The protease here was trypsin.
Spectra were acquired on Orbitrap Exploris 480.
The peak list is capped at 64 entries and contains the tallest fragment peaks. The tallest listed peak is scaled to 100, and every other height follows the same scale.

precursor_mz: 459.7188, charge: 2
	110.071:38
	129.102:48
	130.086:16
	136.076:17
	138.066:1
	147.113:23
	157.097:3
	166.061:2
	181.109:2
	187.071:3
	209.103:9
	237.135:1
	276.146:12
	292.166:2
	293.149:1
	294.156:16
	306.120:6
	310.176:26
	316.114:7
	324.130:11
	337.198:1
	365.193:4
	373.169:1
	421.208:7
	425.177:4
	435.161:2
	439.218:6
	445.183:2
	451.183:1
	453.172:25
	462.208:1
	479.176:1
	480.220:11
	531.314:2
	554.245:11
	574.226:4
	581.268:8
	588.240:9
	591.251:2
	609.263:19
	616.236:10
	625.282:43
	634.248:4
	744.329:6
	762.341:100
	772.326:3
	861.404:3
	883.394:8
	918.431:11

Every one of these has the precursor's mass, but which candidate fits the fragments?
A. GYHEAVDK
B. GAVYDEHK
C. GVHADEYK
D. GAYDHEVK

Candidate C, GVHADEYK.

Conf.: very high, 99%
What each peak is:
110.07: H immonium
129.10: a_2
130.09: y_1-17
136.08: Y immonium
147.11: y_1
157.10: b_2
181.11: int HA-28
187.07: int AD
209.10: int HA
237.14: int VH
276.15: b_3-18
292.17: y_2-18
293.15: y_2-17
294.16: b_3
310.18: y_2
316.11: int ADE
324.13: int HAD
337.20: a_4
365.19: b_4
421.21: y_3-18
439.22: y_3
453.17: int HADE
462.21: b_5-18
479.18: int ADEY
480.22: b_5
554.25: y_4
581.27: a_6
591.25: b_6-18
609.26: b_6
625.28: y_5
744.33: y_6-18
762.34: y_6
772.33: b_7
861.40: y_7
918.43: parent